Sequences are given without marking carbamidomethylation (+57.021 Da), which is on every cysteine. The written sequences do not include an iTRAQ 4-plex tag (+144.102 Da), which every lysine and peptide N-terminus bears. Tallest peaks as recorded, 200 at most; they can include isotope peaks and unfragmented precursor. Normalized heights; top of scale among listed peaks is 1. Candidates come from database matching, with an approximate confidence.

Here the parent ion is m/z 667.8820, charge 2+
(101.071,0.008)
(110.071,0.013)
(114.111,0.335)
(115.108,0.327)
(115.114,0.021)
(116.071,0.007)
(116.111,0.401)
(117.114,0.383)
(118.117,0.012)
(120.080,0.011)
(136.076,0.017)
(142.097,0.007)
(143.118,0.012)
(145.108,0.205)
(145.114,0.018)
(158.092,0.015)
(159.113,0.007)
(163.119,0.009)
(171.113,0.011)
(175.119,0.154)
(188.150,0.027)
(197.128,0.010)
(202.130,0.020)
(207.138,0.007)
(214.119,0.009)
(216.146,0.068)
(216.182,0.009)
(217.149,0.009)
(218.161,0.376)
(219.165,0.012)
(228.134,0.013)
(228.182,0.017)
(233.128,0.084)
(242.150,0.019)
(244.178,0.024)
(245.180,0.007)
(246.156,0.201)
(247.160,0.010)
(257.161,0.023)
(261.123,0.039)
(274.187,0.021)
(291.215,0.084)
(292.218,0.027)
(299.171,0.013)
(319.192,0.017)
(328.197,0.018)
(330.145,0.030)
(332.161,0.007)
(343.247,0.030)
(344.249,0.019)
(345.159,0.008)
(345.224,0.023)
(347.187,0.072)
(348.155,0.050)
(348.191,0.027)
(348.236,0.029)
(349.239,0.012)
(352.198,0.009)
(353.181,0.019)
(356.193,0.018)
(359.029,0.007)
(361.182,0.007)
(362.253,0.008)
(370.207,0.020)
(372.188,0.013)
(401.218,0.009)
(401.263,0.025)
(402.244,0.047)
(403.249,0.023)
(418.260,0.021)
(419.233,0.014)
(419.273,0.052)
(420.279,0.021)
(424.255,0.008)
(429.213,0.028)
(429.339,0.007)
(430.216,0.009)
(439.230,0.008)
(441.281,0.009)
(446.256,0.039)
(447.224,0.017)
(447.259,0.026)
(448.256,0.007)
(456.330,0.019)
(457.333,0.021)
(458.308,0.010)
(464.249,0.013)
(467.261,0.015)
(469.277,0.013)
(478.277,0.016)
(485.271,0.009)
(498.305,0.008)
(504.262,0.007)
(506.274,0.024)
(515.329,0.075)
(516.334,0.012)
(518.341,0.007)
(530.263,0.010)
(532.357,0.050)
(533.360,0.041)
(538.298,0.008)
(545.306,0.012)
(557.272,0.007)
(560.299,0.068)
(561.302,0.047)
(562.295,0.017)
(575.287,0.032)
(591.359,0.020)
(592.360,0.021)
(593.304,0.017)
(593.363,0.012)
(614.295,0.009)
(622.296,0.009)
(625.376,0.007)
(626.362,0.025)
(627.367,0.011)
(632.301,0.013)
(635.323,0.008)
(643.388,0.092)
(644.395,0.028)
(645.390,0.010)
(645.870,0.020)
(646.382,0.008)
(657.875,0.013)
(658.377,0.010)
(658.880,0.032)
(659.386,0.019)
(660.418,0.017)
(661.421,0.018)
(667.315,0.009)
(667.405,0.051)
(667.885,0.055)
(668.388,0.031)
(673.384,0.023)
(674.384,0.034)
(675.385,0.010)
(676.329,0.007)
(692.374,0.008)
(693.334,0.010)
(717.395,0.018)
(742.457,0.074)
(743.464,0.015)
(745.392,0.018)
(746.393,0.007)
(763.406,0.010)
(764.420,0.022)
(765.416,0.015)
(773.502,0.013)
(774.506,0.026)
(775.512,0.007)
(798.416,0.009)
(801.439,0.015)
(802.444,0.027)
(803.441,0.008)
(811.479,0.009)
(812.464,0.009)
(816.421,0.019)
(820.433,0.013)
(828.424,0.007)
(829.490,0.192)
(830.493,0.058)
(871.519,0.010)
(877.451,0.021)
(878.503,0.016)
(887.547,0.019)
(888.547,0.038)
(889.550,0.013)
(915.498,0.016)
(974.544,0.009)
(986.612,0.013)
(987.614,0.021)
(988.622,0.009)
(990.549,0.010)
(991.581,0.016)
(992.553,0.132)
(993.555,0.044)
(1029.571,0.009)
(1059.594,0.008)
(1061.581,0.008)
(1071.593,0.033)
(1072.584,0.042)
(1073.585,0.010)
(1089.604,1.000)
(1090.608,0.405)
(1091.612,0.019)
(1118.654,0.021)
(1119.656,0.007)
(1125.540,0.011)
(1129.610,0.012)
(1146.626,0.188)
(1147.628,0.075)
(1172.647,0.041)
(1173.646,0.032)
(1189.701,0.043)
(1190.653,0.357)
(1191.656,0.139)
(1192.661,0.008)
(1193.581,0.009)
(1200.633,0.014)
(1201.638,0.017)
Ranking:
1) TPYSVQGLAVR, probability 0.99
PTMs: only the fixed ones | Elemental formula: C57[13C]3H99N16[15N]O17 | Monoisotopic mass: 1333.7476 Da | Explained intensity: 64% | Backbone bonds with an ion: 10 of 10 | Source protein: Serine protease 46 (Prss46, Q5M8S2) | Protein positions: 180-190 | Species: Mus musculus
Fragment annotation: y1 = 175.12, y2 = 274.19, y3 = 345.22, y4 = 458.31, y5 = 515.33, y6 = 643.39, y7 = 742.46, y8 = 829.49, y9 = 992.55, y10 = 1089.60, y10++ = 545.31, b1 = 246.16, b3 = 506.27, b4 = 593.30, b5 = 692.37, b6 = 820.43, b7 = 877.45, b9 = 1061.58, y1-NH3 = 158.09, y2-NH3 = 257.16, y3-NH3 = 328.20, y4-NH3 = 441.28, y5-NH3 = 498.31, y6-NH3 = 626.36, y8-H2O = 811.48, y8-NH3 = 812.46, y9-H2O = 974.54, y10-H2O = 1071.59, y10-NH3 = 1072.58, a1 = 218.16, a3 = 478.28, prec-H2O++ = 658.88, prec++ = 667.89, internal GL-CO = 143.12, internal GL = 171.11, internal VQ = 228.13, internal PY-CO = 233.13, internal GLA = 242.15, internal PY = 261.12, internal QGL = 299.17, internal PYS-H2O = 330.15, internal PYS = 348.16, internal QGLA = 370.21, internal SVQG = 372.19, internal PYSV = 447.22, internal PYSVQG = 632.30, imm. Q = 101.07, imm. Y = 136.08, cleaved tag = 145.11, reporter = 114.11, reporter = 115.11, reporter = 115.11, reporter = 116.11, reporter = 117.11, reporter 13C = 118.12, a1 13C = 219.17, b1 13C = 247.16, y5 13C = 516.33, y6-NH3 13C = 627.37, y6 13C = 644.40, prec-H2O++ 13C = 659.39, prec++ 13C = 668.39, y7 13C = 743.46, y8 13C = 830.49, y9 13C = 993.56, y10-NH3 13C = 1073.59, y10 13C = 1090.61, y10 13C2 = 1091.61

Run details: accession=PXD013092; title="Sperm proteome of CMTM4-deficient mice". The sample under study is from Mus musculus. Conditions of this sample: material: sperm; itraq mix: Cmtm4 knockout and wild type. The proteins had been digested by trypsin. Spectra were acquired on Q Exactive.